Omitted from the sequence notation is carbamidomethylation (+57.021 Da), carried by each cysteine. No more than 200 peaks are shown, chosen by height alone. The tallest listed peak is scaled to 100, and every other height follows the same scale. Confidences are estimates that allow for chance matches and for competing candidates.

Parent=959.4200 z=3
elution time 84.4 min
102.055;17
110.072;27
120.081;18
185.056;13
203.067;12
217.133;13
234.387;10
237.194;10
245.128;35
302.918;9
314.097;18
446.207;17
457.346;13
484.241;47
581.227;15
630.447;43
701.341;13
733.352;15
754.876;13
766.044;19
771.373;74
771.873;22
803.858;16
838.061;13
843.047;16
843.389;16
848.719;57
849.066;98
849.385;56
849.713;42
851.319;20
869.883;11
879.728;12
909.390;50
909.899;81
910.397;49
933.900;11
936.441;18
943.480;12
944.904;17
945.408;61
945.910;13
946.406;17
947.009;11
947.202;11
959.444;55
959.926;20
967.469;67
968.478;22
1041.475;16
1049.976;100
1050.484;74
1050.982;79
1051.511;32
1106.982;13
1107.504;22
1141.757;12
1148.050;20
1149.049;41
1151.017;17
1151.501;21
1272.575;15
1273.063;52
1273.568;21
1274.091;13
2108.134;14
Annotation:
- y6, 733.352
- y8 +PH, 967.469
- y8 2+, 484.241
- y16 2+, 909.390
- y17 2+ +A, 944.904
- y19 2+ +PL, 1049.976
- y20 2+ +N[Deamidated], 1107.504
- y21 2+ +S, 1151.017
- y23 2+ +PF, 1273.063
- b2 +DS, 203.067
- y19-NH3 2+, 1041.475
- b2-H2O, 185.056
- b3-H2O, 314.097
- E immonium, 102.055
- H immonium, 110.072
- F immonium, 120.081
- y16 2+ 13C, 909.899
- y16 2+ 13C2, 910.397
- y8 13C, 968.478
- y19 2+ 13C, 1050.484
- y19 2+ 13C2, 1050.982
- y23 2+ 13C, 1273.568
Peptide matches:
  DSEPFSN[Deamidated]PLAPDGHDVDDPHSFHQSK, fairly high
Matched intensity: 44% | Backbone bonds with an ion: 9 of 25 | From protein: Protein Red (IK, Q13123) | Protein positions: 5-30

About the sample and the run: Organism: Homo sapiens. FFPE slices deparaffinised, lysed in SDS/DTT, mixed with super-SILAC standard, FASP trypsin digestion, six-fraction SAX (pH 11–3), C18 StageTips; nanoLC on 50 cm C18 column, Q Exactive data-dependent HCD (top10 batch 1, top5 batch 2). Experimental condition: material: formalin-fixed paraffin-embedded tumor tissue; clinical group: diffuse large B-cell lymphoma; mixed: patient tumor and super-SILAC cell line standard; extract: tryptic peptides, strong anion exchange fractionation. Enzyme: trypsin. Fragmentation technique: HCD.